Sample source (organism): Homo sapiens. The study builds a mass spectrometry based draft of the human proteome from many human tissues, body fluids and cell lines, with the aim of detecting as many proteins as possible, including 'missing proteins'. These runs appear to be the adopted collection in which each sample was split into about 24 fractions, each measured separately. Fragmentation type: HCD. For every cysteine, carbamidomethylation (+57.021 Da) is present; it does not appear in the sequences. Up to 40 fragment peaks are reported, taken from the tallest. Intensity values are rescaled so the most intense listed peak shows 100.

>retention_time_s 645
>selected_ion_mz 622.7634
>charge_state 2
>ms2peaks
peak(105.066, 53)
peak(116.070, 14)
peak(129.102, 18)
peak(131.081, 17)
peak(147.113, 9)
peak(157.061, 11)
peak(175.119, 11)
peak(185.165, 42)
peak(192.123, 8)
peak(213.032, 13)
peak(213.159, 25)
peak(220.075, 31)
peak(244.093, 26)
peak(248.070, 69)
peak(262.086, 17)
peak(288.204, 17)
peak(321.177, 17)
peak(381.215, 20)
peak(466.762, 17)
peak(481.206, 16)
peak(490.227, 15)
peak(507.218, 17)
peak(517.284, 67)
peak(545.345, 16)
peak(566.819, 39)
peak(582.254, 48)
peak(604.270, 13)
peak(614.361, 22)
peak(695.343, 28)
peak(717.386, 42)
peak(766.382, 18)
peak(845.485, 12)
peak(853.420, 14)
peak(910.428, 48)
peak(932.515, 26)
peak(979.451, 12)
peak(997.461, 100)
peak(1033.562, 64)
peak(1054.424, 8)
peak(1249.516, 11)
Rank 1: SCSGSAITCSSK (confidence 99%)
Modifications: only the fixed ones
Chemical formula: C46H81N15O21S2
Calculated monoisotopic mass: 1243.5173 Da
Bonds covered: 9 of 11
Protein's organism: Homo sapiens
Order not fixed by the main ion series: S1-C2
Fragment matches:
997.461 → y(10)
248.070 → b(2)
910.428 → y(9)
582.254 → y(5)
220.075 → a(2)
695.343 → y(6)
129.102 → y(1)-H2O
766.382 → y(7)
321.177 → y(3)
481.206 → y(4)
490.227 → y(10)-H2O++
853.420 → y(8)
979.451 → y(10)-H2O
147.113 → y(1)